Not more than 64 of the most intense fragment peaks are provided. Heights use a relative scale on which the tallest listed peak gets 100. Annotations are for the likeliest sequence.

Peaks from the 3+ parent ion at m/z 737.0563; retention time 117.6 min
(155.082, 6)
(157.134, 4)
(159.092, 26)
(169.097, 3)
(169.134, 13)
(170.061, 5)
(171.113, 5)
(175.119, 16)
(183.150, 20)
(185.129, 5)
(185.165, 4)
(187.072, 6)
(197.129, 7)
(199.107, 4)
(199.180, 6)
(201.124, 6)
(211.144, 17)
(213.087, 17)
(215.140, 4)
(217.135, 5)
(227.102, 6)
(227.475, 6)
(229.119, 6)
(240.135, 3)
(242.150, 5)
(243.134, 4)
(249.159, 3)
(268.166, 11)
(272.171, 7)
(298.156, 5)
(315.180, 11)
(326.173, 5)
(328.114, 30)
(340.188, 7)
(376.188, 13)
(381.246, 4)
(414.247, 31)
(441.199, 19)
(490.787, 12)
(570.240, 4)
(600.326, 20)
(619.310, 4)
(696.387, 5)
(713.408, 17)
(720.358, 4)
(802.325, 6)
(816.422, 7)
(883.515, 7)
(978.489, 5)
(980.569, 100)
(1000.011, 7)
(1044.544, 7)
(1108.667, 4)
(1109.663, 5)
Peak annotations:
- 175.119: y1 +R
- 414.247: y4 +PAA
- 600.326: y5 +W
- 713.408: y6 +L
- 883.515: y8 +GL
- 980.569: y9 +P
- 490.787: y9^2
- 1108.667: y10 +K
- 1000.011: y17^2
- 211.144: b2 +LP
- 326.173: b3 +D
- 441.199: b4 +D
- 696.387: y6-NH3
- 183.150: a2
- 155.082: PG internal
- 169.097: PA internal
- 171.113: GL internal
- 201.124: DL-CO internal
- 213.087: PD internal
- 215.140: LE-CO internal
- 229.119: DL internal
- 240.135: PAA internal
- 243.134: LE internal
- 268.166: PGL internal
- 315.180: WK internal
- 328.114: PDD internal
- 570.240: PDDLE internal
- 159.092: Imm-W
- 1109.663: y10 iso1
Rank 1: LPDDLETMWKPGLLWPAAR (0.99)
Mods: none | Molecular formula: C103H157N25O27S | Calculated monoisotopic mass: 2208.1401 Da | Precursor error: +3.1 ppm | Bond coverage: 10 of 18 | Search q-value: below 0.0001 | Protein's organism: Paracoccus denitrificans | Stretches of unproven order: L1-P2, L5-W9, G12-L13, P16-A18

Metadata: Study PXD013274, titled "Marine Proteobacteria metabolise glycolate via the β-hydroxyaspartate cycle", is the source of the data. Species of origin: Paracoccus denitrificans PD1222. Experimental condition: strain: PD1222; material: cells; time: mid-exponential phase; extract: SDS lysate, tryptic peptides (SP3). Proteins were proteolysed with trypsin. Instrument for these spectra: Q Exactive.